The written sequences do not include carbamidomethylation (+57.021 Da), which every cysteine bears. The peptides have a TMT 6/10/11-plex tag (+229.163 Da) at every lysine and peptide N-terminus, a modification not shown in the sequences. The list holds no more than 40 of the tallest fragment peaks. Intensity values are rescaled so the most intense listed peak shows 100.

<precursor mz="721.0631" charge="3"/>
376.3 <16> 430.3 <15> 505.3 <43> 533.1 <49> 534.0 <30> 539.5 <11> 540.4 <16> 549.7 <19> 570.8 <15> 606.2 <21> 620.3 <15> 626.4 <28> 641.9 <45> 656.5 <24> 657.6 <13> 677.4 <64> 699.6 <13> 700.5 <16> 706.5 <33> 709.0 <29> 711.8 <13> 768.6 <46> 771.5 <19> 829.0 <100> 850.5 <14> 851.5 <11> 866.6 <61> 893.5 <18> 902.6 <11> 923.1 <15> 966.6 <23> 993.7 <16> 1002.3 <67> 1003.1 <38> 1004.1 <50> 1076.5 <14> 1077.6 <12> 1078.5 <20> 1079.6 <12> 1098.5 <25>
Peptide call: SLPVPQLVPETEDEK, carrying a sodium ion in place of a proton (+21.982 Da) at an undetermined site [0.90]
Organism: Homo sapiens
Peak annotations: 376.3 (y1); 505.3 (y2); 620.3 (y3); 850.5 (y5); 1098.5 (y7); 549.7 (y7 2+); 768.6 (y11 2+); 866.6 (y13 2+); 923.1 (y14 2+); 430.3 (b2); 626.4 (b4); 771.5 (b12 2+); 829.0 (b13 2+); 893.5 (b14 2+)

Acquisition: The sample was taken from Homo sapiens. Sample conditions: fraction: 5. Digestion protease: trypsin. The instrument was Orbitrap Fusion Lumos, and the fragmentation method was CID. Fragment m/z values are accurate only to about 0.5.